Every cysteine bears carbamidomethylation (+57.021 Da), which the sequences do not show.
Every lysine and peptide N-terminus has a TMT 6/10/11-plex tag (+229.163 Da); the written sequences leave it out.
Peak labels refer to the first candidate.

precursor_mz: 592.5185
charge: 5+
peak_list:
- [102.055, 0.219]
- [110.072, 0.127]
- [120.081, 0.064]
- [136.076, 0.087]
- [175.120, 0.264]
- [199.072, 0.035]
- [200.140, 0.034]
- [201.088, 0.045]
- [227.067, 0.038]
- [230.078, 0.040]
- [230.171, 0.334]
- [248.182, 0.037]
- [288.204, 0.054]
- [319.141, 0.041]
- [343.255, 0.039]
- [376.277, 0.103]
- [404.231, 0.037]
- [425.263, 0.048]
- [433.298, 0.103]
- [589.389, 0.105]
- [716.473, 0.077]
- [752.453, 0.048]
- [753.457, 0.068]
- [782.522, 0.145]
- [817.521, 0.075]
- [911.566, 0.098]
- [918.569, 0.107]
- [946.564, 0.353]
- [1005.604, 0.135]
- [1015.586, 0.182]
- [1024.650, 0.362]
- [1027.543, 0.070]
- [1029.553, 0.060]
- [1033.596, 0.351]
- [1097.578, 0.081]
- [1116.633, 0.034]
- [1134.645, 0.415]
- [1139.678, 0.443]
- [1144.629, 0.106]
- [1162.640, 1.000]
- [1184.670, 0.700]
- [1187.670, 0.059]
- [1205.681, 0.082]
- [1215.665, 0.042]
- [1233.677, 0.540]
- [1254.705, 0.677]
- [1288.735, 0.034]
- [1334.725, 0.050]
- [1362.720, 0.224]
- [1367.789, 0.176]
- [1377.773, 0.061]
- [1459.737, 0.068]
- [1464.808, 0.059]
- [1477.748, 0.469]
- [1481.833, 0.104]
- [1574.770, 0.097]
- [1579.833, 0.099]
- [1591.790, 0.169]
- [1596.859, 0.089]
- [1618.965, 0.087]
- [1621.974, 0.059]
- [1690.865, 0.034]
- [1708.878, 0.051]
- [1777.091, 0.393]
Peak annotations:
  175.120 y1
  288.204 y2
  425.263 y3
  782.522 y4
  911.566 y5
  1024.650 y6
  1139.678 y7
  1254.705 y8
  1367.789 y9
  1481.833 y10
  1596.859 y11
  716.473 b2
  817.521 b3
  946.564 b4
  1033.596 b5
  1162.640 b6
  1233.677 b7
  1362.720 b8
  1477.748 b9
  1591.790 b10
  1464.808 y10-NH3
  1579.833 y11-NH3
  1708.878 y12-NH3
  1015.586 b5-H2O
  1144.629 b6-H2O
  1215.665 b7-H2O
  1459.737 b9-H2O
  1574.770 b10-NH3
  918.569 a4
  1005.604 a5
  1134.645 a6
  1205.681 a7
  1334.725 a8
  201.088 internal EA
  230.078 internal DN
  102.055 imm E
  110.072 imm H
  230.171 intact tag
Candidate peptides: {"KETESEAEDNLDDLEKHLR": "99%"}
Modified residues: only the fixed ones
Error: +0.4 ppm
Bonds covered: 17 of 18
Protein: Serine/arginine repetitive matrix protein 1 (SRRM1, Q8IYB3)
Organism: Homo sapiens
Observed mass: 2957.556 Da

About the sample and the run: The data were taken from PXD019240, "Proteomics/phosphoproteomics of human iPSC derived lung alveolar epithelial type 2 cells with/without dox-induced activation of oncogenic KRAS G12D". The sample was taken from Homo sapiens. Sample details: strain: iPSC line with NKX2-1 GFP and SFTPC tdTomato reporters; material: iPSC-derived alveolar epithelial type 2 cells; genotype: doxycycline-inducible KRAS G12D in AAVS1; extract: whole proteome; tmt mix: doxycycline vs vehicle. The peptides result from digestion with trypsin. Which instrument? Q Exactive HF-X. Fragments with a clear isotope pattern were recalculated as singly charged ions.